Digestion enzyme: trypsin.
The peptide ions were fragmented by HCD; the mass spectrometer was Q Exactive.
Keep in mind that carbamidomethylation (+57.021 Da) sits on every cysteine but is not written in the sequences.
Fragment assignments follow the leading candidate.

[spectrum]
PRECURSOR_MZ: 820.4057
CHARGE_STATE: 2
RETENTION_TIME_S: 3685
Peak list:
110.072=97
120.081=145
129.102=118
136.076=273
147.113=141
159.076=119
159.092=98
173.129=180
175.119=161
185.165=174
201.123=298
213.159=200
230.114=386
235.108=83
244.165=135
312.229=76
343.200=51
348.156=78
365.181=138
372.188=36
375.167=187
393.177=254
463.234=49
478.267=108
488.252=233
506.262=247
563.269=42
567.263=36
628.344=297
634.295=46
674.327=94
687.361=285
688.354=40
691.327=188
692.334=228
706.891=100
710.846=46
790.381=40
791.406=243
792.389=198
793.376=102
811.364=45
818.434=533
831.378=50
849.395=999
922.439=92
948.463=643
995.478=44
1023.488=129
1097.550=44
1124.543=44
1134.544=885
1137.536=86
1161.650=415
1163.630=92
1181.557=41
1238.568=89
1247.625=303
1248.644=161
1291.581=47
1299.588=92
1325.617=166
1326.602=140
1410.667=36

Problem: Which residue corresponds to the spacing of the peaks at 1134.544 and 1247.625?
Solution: The distance between the peaks is 113.081, which fits the residue mass of leucine or isoleucine (L/I), 113.084.

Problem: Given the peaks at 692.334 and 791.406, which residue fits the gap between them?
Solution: Spacing 99.072 -> valine (V), residue mass 99.068.

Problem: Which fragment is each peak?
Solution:
- y1 +K, 147.113
- y5, 563.269
- y7 +GA, 691.327
- y9 +GT, 849.395
- y10 +V, 948.463
- y11 +W, 1134.544
- y12 +L, 1247.625
- b2 +SA, 159.076
- b3 +A, 230.114
- b4 +Y, 393.177
- b5 +L, 506.262
- b6 +W, 692.334
- b7 +V, 791.406
- y1-H2O, 129.102
- y9-H2O, 831.378
- b4-H2O, 375.167
- b5-H2O, 488.252
- b6-H2O, 674.327
- a4, 365.181
- a5, 478.267
- AY internal, 235.108
- YLW internal, 463.234
- imm(Y), 136.076
- imm(W), 159.092

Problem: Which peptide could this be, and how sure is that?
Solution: SAAYLWVGTGASEAEK (confidence 99%)

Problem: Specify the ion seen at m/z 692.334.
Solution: The ion at m/z 692.334 is b6, corresponding to the first 6 residues (SAAYLW), charge 1+.